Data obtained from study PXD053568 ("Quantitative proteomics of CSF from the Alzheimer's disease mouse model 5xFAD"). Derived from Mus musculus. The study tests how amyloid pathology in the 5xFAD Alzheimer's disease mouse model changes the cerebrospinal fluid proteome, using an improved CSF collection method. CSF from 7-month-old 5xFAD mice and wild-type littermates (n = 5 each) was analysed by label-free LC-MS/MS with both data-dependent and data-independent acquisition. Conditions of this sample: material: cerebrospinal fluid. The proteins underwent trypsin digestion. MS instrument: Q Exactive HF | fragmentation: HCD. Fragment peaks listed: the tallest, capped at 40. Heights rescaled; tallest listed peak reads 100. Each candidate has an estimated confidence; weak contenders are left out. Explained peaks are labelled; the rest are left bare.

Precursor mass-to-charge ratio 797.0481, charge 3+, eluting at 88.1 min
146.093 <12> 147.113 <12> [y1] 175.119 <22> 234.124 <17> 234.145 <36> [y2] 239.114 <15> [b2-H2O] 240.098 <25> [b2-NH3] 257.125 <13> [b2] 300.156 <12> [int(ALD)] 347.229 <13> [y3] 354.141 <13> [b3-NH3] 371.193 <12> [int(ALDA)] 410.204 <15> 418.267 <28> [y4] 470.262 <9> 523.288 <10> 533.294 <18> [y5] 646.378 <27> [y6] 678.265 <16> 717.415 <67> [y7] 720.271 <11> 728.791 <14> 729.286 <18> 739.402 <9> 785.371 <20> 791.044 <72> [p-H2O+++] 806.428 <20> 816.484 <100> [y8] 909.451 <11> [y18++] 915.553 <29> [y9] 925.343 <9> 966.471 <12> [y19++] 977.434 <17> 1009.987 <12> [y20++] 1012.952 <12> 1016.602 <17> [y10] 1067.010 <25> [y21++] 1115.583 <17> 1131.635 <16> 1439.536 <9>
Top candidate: QQNSNGGFSSTQDTVVALDALSK with a sodium ion in place of a proton (+21.982 Da); the site is not settled
Assignment confidence: 0.90